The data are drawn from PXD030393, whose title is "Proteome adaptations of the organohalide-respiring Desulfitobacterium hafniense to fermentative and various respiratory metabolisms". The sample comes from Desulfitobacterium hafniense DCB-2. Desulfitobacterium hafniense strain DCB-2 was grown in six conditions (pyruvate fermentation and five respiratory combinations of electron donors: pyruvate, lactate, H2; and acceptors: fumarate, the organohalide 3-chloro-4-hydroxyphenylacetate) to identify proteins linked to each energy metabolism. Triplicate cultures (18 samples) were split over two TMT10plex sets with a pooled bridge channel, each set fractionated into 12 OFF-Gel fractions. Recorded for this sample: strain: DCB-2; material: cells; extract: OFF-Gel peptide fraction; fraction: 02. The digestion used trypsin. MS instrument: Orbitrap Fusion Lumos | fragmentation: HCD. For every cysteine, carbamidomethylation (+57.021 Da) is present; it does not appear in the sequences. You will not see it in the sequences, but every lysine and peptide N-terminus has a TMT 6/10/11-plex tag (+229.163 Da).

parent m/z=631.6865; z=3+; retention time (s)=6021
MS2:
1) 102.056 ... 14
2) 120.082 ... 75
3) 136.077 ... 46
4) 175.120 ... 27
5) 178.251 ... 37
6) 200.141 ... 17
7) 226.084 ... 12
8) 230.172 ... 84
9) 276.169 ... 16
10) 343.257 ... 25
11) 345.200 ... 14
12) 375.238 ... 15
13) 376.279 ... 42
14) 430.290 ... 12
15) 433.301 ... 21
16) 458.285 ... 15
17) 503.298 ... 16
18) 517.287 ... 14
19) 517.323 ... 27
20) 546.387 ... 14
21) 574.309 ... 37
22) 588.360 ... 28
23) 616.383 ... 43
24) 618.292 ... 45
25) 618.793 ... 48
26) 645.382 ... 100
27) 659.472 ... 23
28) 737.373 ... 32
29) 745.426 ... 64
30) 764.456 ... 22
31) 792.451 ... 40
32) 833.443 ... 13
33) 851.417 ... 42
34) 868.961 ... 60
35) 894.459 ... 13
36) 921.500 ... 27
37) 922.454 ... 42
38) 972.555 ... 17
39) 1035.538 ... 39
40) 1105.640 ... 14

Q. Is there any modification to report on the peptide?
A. None to report.

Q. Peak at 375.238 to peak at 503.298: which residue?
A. The residue matching the gap of 128.060 is glutamine (Q), residue mass 128.059.

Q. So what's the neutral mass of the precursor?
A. M = (m/z − 1.00728) × 3 = 1892.038 Da.

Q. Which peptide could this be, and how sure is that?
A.
1) LSSAGFENIELQVTR (almost certain)

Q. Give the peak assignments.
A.
b5: 645.382
intact tag: 230.172
F immonium: 120.082
y6: 745.426
y5: 616.383
b6: 792.451
b8: 1035.538
b4: 588.360
b3: 517.323
b7: 921.500
y1: 175.120
b1: 343.257
a6: 764.456
y8: 972.555
y2: 276.169
y4: 503.298
y3: 375.238
E immonium: 102.056
b2: 430.290

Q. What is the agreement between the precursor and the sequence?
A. The error is +9.0 ppm relative to the theoretical m/z of 631.6808.

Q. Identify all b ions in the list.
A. b1, b2, b3, b4, b5, b6, b7 and b8.

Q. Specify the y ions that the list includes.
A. y1, y2, y3, y4, y5, y6 and y8.

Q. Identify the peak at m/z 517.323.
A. The peak at m/z 517.323 is assigned to b3, which represents the first 3 residues (LSS), charge 1+.